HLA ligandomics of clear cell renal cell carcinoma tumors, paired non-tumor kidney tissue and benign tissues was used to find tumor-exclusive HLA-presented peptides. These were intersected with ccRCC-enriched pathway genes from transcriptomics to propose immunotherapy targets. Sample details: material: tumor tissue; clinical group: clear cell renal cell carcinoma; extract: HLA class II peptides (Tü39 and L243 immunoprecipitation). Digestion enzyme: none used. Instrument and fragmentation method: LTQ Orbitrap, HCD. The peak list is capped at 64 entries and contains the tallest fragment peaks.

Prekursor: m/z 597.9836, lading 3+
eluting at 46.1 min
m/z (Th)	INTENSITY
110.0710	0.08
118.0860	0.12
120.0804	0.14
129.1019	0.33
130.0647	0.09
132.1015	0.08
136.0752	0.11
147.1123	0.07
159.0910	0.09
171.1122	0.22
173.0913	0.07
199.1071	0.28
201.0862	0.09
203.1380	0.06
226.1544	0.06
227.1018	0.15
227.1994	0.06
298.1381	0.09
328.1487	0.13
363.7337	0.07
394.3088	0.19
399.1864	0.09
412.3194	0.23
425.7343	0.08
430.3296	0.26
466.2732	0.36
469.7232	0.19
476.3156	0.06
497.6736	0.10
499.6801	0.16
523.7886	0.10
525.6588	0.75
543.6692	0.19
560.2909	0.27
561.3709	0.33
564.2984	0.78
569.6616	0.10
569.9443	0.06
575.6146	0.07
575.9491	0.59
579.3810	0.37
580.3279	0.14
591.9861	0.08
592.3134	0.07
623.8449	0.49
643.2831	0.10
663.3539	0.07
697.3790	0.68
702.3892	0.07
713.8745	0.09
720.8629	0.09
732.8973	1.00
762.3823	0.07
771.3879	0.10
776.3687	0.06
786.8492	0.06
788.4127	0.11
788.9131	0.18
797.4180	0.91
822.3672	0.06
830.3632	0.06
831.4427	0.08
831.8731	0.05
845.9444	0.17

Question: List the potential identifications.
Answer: TPEAFSLDSSLRGKQR (0.99)

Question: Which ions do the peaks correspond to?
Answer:
* 120.0804 = imm. F
* 171.1122 = a2
* 173.0913 = internal-EA-CO
* 199.1071 = b2
* 201.0862 = internal-EA
* 227.1018 = internal-PE
* 298.1381 = internal-PEA
* 328.1487 = b3
* 399.1864 = b4
* 466.2732 = y8++
* 523.7886 = y9++
* 564.2984 = y15+++
* 580.3279 = y10++
* 623.8449 = y11++
* 697.3790 = y12++
* 732.8973 = y13++
* 788.4127 = y14-H2O++
* 788.9131 = y14-H2O++ isotope
* 797.4180 = y14++
* 845.9444 = y15++